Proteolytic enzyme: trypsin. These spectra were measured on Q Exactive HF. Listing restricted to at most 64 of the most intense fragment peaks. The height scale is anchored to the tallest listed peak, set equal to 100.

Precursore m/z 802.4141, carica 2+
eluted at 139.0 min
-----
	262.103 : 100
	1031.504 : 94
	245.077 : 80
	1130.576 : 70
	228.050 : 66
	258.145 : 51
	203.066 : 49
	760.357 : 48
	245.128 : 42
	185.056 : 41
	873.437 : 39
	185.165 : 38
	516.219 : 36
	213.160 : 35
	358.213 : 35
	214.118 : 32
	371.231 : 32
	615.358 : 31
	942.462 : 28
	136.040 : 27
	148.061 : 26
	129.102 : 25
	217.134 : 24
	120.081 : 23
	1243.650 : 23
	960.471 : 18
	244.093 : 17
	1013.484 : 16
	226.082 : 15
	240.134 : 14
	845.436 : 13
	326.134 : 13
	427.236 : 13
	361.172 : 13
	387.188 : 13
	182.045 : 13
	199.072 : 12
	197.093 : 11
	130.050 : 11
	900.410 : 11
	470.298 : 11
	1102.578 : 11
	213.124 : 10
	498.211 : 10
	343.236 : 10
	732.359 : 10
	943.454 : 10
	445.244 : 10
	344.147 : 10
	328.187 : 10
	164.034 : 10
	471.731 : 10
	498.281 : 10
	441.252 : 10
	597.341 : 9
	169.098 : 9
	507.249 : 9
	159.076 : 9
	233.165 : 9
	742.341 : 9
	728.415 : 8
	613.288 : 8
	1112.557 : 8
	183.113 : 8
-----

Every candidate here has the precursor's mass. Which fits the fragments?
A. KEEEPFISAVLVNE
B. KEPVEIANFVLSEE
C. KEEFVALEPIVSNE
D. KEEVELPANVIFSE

A, which is KEEEPFISAVLVNE. Ion matches (b and y): 12 for A, 2 for B, 4 for C and 3 for D.

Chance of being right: 99%
Labelled peaks: 120.08 imm F, 130.05 y1-H2O, 148.06 y1, 159.08 SA internal, 185.17 VL-CO internal, 213.16 VL internal, 214.12 VN internal, 217.13 PF-CO internal, 240.13 b2-H2O, 244.09 y2-H2O, 245.08 y2-NH3, 245.13 PF internal, 258.15 b2, 262.10 y2, 344.15 y3-NH3, 358.21 PFI internal, 361.17 y3, 371.23 ISAV internal, 387.19 b3, 445.24 PFIS internal, 471.73 b8-H2O²⁺, 507.25 b9-H2O²⁺, 613.29 b5, 732.36 a6, 742.34 b6-H2O, 760.36 b6, 845.44 a7, 873.44 b7, 942.46 b8-H2O, 960.47 b8, 1031.50 b9, 1102.58 a10, 1112.56 b10-H2O, 1130.58 b10, 1243.65 b11